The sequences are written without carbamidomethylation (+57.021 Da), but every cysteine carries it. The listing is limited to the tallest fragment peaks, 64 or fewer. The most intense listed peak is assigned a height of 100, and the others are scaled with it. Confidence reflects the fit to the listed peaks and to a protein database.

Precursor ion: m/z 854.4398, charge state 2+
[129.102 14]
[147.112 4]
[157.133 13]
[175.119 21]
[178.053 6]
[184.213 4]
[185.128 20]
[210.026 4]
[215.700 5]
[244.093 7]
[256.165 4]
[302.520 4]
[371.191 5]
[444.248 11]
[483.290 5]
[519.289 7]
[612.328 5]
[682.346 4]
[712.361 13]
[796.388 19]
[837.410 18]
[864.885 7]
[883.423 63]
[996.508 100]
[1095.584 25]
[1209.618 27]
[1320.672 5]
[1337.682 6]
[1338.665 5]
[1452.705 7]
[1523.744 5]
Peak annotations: {"y_1": 175.119, "y_5": 519.289, "y_6": 682.346, "y_7": 796.388, "y_8": 883.423, "y_9": 996.508, "y_10": 1095.584, "y_11": 1209.618, "y_12": 1337.682, "y_13": 1452.705, "y_14": 1523.744, "b_2": 185.128, "b_3": 256.165, "b_4": 371.191, "b_7": 712.361, "a_2": 157.133, "internal DQ": 244.093}
Candidate: IAADQNVLSNYTSGVR (0.99)
Modifications: none
Theoretical neutral mass: 1706.8588 Da
Intensity explained: 78%
Protein's organism: Frankia alni
Residues the ladder does not order: I1-A2, T12-V15

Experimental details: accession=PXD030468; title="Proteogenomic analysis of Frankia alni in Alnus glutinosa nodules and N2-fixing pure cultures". The origin of the sample is Frankia alni. Pellets lysed in LDS buffer with bead-beating, short SDS-PAGE, single-band in-gel reduction, iodoacetamide alkylation and trypsin digestion. NanoLC C18 60 min gradient on a Q Exactive HF, Top20 data-dependent acquisition, spectral counting. Experimental condition: strain: ACN14a. Digestion enzyme: trypsin. Acquired on Q Exactive HF.